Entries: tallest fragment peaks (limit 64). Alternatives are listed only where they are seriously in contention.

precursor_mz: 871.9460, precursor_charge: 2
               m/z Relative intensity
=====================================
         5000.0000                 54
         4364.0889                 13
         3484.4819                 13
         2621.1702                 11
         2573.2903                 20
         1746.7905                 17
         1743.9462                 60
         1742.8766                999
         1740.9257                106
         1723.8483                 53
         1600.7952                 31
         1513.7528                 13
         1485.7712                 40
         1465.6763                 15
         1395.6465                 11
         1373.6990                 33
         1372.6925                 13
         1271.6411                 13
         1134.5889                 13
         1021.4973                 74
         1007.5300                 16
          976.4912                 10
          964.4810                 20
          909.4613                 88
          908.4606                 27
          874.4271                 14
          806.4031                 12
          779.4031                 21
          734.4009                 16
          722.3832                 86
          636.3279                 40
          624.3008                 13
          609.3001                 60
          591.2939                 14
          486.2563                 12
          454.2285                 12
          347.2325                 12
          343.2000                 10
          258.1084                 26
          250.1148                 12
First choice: AADITHIGSQC[Carbamidomethyl]ELSLK
Confidence: almost certain
PTMs: carbamidomethylation on C11 | Chemical formula: C73H123N21O26S | Precursor mass error: +6.1 ppm | Matched intensity: 71% | Backbone bonds with an ion: 8 of 15 | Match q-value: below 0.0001 | Observed mass: 1741.877 Da
Interpreted peaks: y3 at 347.2325, y8 at 964.4810, y9 at 1021.4973, y10 at 1134.5889, y11 at 1271.6411, y11^2 at 636.3279, y12 at 1372.6925, y13 at 1485.7712, y14 at 1600.7952, b3 at 258.1084, b6 at 609.3001, b7 at 722.3832, b8 at 779.4031, b5-18 at 454.2285, b6-18 at 591.2939, b10-18 at 976.4912, b14-18 at 1465.6763, parent at 1742.8766

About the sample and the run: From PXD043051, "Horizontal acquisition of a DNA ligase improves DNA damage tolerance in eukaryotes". The sample was prepared from Adineta vaga. The protease here was trypsin. Acquired on timsTOF Pro.